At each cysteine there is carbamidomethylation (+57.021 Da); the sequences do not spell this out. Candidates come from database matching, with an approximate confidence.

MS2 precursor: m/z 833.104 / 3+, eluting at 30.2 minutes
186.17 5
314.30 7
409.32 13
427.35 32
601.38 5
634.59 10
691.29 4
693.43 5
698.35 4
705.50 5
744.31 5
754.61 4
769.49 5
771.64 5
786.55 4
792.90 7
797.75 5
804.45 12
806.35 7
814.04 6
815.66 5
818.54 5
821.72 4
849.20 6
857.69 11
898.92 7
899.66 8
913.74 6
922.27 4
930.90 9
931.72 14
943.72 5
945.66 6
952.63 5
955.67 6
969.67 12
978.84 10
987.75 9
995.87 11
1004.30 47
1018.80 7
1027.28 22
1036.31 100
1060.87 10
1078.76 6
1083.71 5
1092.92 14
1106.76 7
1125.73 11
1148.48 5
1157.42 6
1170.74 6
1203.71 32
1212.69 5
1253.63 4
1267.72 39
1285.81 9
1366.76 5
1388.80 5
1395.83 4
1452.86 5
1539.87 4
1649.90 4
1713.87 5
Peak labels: 705.50 = y6, 818.54 = y7 +L, 1170.74 = y10 +HSQ, 1267.72 = y11 +P, 1395.83 = y12 +Q, 698.35 = y12²⁺, 1452.86 = y13 +G, 1539.87 = y14 +S, 814.04 = y15²⁺ +S, 1713.87 = y16 +S, 857.69 = y16²⁺, 930.90 = y17²⁺ +F, 987.75 = y18²⁺ +I, 1036.31 = y19²⁺ +P, 691.29 = y19³⁺, 1092.92 = y20²⁺ +L, 771.64 = y21³⁺ +K, 186.17 = b2 +GQ, 314.30 = b3 +K, 427.35 = b4 +L, 978.84 = y18-H2O²⁺, 1027.28 = y19-H2O²⁺, 1083.71 = y20-H2O²⁺, 409.32 = b4-H2O, 634.59 = y11²⁺ or y5
Best hit: GQKLPIFSSSGQPHSQLAM(+15.99)QIAR
How sure: very strong, 99%
Not ruled out: n/a
Mods: oxidation on M19 | Molecular formula: C108H177N33O33S | Calculated mass: 2496.2907 Da | Matched intensity: 51% | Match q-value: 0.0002 | Observed mass: 2496.290 Da

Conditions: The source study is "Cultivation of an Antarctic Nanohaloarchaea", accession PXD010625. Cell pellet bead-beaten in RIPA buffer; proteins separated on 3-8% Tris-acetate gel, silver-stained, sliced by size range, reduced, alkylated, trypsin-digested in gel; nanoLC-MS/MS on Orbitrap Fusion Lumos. The proteins were cleaved with trypsin. Recorded on Orbitrap Fusion Lumos. Fragment masses are of low resolution, good to about 0.5 m/z.